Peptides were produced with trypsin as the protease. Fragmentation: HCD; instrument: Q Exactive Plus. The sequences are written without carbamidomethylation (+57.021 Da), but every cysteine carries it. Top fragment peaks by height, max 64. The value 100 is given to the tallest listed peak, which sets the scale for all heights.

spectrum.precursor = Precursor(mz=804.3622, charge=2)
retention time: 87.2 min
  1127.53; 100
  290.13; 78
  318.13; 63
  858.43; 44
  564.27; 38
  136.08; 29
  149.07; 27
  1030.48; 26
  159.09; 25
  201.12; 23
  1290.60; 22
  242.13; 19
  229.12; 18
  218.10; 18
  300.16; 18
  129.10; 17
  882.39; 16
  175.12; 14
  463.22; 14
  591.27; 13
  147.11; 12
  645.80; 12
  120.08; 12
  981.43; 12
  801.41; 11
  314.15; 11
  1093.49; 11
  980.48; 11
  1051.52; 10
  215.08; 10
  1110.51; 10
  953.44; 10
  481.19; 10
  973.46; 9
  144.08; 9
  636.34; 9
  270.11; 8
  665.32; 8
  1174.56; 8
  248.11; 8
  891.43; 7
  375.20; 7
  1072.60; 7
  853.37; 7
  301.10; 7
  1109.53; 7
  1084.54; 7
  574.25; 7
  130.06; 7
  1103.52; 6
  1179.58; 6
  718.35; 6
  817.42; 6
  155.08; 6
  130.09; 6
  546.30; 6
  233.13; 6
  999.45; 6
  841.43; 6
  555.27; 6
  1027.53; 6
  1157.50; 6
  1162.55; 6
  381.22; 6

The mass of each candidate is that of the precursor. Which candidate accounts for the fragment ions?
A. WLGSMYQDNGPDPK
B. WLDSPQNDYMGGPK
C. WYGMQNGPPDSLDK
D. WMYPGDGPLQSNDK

Chosen: D (WMYPGDGPLQSNDK).

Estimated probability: 99%
Peak annotations: 147.11 y1; 463.22 y4; 591.27 y5; 801.41 y7; 858.43 y8; 973.46 y9; 1030.48 y10; 1127.53 y11; 564.27 y11(2+); 1290.60 y12; 645.80 y12(2+); 318.13 b2; 481.19 b3; 129.10 y1-H2O; 130.09 y1-NH3; 574.25 y5-NH3; 1110.51 y11-NH3; 555.27 y11-H2O(2+); 999.45 b9-H2O; 290.13 a2; 155.08 int(PG); 270.11 int(PGD); 136.08 imm(Y); 159.09 imm(W)